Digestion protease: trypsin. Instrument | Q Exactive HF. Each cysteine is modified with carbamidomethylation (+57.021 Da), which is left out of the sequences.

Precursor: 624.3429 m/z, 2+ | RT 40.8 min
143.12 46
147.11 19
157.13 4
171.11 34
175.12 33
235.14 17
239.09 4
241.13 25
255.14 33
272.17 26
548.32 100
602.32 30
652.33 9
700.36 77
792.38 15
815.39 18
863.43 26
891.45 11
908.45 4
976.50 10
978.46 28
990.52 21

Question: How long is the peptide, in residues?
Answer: The peptide has 10 residues.

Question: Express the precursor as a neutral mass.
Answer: That works out to 1246.671 Da: (m/z − 1.00728) × 2.

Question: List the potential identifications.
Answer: TRVVEDYIPR
Chance of being right: 99%
Lower-ranked matches: none

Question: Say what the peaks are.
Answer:
m/z 175.12: y1
m/z 272.17: y2
m/z 548.32: y4
m/z 792.38: y6
m/z 891.45: y7
m/z 990.52: y8
m/z 700.36: b6
m/z 863.43: b7
m/z 976.50: b8
m/z 255.14: y2-NH3
m/z 241.13: b2-NH3

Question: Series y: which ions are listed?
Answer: y1, y2, y4, y6, y7 and y8.

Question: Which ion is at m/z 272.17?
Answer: m/z 272.17, ion y2, the last 2 residues (PR), charge 1+.

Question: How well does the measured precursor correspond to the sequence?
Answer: The calculated m/z equals 624.3408; accordingly, the error equals +3.4 ppm.

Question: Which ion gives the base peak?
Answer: The ion y4 gives the peak at m/z 548.32; it corresponds to the last 4 residues (YIPR), charge 1+.